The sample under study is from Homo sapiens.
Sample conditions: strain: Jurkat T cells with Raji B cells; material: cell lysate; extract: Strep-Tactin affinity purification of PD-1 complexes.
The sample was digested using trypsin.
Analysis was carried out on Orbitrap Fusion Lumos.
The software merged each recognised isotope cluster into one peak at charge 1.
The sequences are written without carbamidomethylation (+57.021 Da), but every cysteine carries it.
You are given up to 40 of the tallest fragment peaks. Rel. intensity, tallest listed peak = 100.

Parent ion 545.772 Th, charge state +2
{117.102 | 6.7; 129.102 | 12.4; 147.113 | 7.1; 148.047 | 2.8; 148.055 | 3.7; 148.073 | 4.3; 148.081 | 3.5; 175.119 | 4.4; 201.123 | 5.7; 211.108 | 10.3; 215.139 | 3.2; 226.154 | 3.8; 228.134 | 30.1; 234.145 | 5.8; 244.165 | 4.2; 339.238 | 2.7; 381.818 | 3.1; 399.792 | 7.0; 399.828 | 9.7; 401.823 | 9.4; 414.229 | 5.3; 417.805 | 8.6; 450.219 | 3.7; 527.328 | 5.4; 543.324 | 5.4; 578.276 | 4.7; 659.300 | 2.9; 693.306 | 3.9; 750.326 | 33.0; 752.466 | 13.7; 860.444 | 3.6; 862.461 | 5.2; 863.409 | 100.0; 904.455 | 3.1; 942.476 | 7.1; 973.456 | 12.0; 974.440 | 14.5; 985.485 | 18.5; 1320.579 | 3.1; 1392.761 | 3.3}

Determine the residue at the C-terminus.
It is lysine (K).

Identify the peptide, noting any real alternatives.
1) VQLGDQTDSK	99%

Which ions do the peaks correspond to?
y8 863.41, y7 750.33, b2 228.13, y9-NH3 974.44, y1-H2O 129.10, y9-H2O 973.46, b2-NH3 211.11, y1 147.11, y2 234.15, y5 578.28, y6 693.31, y4 450.22

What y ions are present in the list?
y1, y2, y4, y5, y6, y7 and y8.